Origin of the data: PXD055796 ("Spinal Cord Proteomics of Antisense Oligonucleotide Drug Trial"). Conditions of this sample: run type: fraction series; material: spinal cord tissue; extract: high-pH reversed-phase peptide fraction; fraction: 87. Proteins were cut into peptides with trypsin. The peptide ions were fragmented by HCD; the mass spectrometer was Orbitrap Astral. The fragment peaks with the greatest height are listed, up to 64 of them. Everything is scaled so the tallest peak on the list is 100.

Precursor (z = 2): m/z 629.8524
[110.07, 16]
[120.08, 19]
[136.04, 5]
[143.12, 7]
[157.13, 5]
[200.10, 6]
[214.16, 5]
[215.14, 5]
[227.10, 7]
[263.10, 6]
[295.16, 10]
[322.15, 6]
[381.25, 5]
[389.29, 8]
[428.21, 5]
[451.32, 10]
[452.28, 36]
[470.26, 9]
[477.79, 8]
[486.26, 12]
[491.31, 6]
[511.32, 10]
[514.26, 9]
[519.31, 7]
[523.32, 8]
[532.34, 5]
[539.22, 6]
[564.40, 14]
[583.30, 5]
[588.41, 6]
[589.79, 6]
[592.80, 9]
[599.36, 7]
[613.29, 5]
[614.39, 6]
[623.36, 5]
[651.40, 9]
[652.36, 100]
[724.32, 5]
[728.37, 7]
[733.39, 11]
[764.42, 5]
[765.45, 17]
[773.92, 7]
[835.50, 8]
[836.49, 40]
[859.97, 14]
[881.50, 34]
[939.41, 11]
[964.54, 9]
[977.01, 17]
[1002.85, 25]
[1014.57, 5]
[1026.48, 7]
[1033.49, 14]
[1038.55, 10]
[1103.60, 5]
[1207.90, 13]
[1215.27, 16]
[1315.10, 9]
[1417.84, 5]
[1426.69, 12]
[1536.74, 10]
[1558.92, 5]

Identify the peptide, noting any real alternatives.
* [TMTpro]-FAELAQIY (very high)

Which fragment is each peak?
120.08 is F immonium; 295.16 is y2+; 452.28 is b1+; 523.32 is b2+; 652.36 is b3+; 765.45 is b4+; 836.49 is b5+; 964.54 is b6+

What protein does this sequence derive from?
Omega-amidase NIT2 (NIT2, Q9NQR4), residues 158 to 165.